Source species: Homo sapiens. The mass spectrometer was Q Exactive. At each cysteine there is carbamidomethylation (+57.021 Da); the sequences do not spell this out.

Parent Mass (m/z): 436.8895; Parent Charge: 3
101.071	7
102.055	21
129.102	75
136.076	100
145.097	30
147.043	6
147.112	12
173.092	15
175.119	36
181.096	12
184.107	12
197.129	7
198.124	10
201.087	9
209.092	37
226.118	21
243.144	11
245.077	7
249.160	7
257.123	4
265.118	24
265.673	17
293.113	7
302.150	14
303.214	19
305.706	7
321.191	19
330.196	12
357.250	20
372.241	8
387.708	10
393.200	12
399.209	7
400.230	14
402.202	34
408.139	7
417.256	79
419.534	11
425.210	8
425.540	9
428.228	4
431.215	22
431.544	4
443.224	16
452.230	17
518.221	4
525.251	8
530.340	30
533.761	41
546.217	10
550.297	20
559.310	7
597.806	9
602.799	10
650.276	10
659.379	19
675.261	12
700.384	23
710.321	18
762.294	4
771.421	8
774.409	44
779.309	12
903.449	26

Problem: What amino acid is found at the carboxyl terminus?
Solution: The residue is arginine (R).

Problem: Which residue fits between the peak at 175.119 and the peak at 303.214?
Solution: A gap of 128.095 fits lysine (K), residue mass 128.095.

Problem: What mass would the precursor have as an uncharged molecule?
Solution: By the relation M = (m/z − 1.00728) × 3, M is 1307.647 Da.

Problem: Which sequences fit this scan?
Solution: NKYEDEINKR, probability 0.90

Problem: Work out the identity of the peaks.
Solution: 136.076 [Imm-Y]; 417.256 [y(3)]; 774.409 [y(6)]; 533.761 [y(8) 2+]; 175.119 [y(1)]; 530.340 [y(4)]; 903.449 [y(7)]; 265.118 [int YE-CO]; 431.215 [prec-NH3 3+]; 226.118 [b(2)-NH3]; 102.055 [Imm-E]; 321.191 [y(5)-H2O 2+]; 659.379 [y(5)]; 303.214 [y(2)]; 452.230 [y(7) 2+]; 265.673 [y(4) 2+]; 443.224 [y(7)-H2O 2+]; 400.230 [y(3)-NH3]; 330.196 [y(5) 2+]; 243.144 [b(2)]; 387.708 [y(6) 2+]; 650.276 [b(5)]; 597.806 [y(9) 2+]; 525.251 [y(8)-NH3 2+]; 245.077 [int ED]; 293.113 [int YE]; 408.139 [int YED]; 762.294 [b(6)-NH3]; 518.221 [b(4)-NH3]; 431.544 [prec-NH3 3+ iso1]